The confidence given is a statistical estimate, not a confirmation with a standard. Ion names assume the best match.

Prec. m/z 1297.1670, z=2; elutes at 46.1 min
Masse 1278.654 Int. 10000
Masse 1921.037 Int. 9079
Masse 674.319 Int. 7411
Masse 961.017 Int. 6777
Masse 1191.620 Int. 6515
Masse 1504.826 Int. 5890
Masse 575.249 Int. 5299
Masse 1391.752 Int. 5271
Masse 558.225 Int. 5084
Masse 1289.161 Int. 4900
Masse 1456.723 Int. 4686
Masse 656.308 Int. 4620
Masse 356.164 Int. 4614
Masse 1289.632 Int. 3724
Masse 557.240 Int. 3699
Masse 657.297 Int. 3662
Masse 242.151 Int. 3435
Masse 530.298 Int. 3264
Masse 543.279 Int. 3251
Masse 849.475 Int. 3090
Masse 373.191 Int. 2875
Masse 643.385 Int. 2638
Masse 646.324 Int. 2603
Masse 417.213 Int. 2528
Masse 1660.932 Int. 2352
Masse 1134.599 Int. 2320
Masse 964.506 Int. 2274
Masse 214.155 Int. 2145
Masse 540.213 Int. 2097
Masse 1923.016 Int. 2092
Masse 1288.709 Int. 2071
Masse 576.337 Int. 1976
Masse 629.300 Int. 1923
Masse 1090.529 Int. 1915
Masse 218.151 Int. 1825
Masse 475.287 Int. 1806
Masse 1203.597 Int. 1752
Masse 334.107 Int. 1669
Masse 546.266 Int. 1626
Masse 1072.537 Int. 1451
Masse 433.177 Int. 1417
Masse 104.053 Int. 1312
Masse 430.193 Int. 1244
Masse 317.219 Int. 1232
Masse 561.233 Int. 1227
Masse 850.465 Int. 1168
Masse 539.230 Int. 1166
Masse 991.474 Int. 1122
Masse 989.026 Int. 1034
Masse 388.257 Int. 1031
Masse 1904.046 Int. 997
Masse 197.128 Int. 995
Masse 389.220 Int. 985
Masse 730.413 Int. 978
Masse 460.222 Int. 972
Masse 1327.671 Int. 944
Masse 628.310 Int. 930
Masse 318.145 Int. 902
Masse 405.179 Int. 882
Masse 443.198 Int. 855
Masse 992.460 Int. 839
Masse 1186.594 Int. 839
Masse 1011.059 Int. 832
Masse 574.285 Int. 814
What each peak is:
mz,ion
104.053,imm M
197.128,a2
218.151,y2
242.151,AVA internal
317.219,y3
334.107,MSD internal
356.164,b3
388.257,y4
433.177,MSDV internal
443.198,b4
475.287,y5
540.213,b5-H2O
558.225,b5
576.337,y6
629.300,a6
657.297,b6
849.475,y9
964.506,y10
1134.599,y12
1191.620,y13
1278.654,y14
1391.752,y15
1504.826,y16
1660.932,y18
Likeliest peptide: [Gln->pyro-Glu]-QLMSDVP[Oxidation]YGVLLSGGLDSSVTSAVAK, secure, 98%
PTMs: cyclisation to pyroglutamate on the N-terminus and oxidation on P7
Chemical formula: C113H185N27O40S
Calculated mass: 2592.2993 Da
Matched intensity: 43%
Cleavages seen: 17 of 25
From protein: asparagine synthase (glutamine-hydrolyzing) (Celly_2290, F0RGB9)
Residues: 223-248
Neutral mass: 2592.319 Da
Residues the ladder does not order: Q1-M3, P7-Y8, G9-V10, G15-L16, S18-V20, A25-K26

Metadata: Organisms in this study: Cellulophaga lytica and Pseudosulfitobacter pseudonitzschiae. Conditions of this sample: material: cells from agar colonies; medium: RMAR agar (1.2% agar). The digesting enzyme was trypsin. Recorded with HCD fragmentation (instrument: Orbitrap Exploris 480).